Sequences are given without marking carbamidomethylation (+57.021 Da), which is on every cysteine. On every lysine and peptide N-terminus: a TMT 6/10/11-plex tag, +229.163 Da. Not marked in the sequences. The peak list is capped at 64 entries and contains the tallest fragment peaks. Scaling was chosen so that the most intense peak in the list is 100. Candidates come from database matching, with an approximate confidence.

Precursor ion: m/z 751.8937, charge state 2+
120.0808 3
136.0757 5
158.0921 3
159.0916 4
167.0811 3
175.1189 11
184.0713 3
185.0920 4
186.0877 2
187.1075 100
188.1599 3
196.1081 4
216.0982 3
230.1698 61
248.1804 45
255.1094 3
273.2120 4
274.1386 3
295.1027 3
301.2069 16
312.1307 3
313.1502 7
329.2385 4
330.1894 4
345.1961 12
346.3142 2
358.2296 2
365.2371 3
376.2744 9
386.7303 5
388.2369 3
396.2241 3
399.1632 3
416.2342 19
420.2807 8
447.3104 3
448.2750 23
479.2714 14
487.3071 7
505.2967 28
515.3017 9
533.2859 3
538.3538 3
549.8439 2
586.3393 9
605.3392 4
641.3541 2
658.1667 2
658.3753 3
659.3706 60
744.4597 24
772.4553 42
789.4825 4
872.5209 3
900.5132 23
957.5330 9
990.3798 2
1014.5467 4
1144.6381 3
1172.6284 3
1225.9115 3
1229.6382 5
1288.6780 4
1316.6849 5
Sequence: AFGPGLQGGSAGSPA (prob. 99%)
Modifications: only the fixed ones | Theoretical neutral mass: 1501.7728 Da | Backbone bonds with an ion: 11 of 14 | Protein match: Filamin-A (FLNA, P21333) | Position in protein: 1072-1086 | Protein's organism: Homo sapiens | Neutral mass: 1501.773 Da | Peptide ends: one end was not made by the enzyme | Order not shown by the fragments: P4-G5, S10-A11, P14-A15
Interpreted peaks:
120.08,F immonium
158.09,QG-CO internal
167.08,SP-H2O internal
185.09,SP internal
186.09,QG internal
187.11,y2
216.10,GSA internal
230.17,cleaved tag
273.21,a1
274.14,y3
301.21,b1
313.15,y4-H2O
396.22,PGLQ internal
420.28,a2
448.28,b2
505.30,b3
641.35,b5-H2O
659.37,b5
744.46,a6
772.46,b6
872.52,a7
900.51,b7
957.53,b8
1014.55,b9
1172.63,b11
1229.64,b12
1288.68,a13
1316.68,b13

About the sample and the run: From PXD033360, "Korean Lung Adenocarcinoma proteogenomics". The analysed material came from Homo sapiens. Conditions of this sample: material: lung tissue; clinical group: never-smoker lung adenocarcinoma without EGFR or ALK alteration; extract: tryptic peptides, high-pH reversed-phase fraction, global proteome; fraction: 23. Protease for the digest: trypsin. Which instrument and fragmentation? Q Exactive and HCD.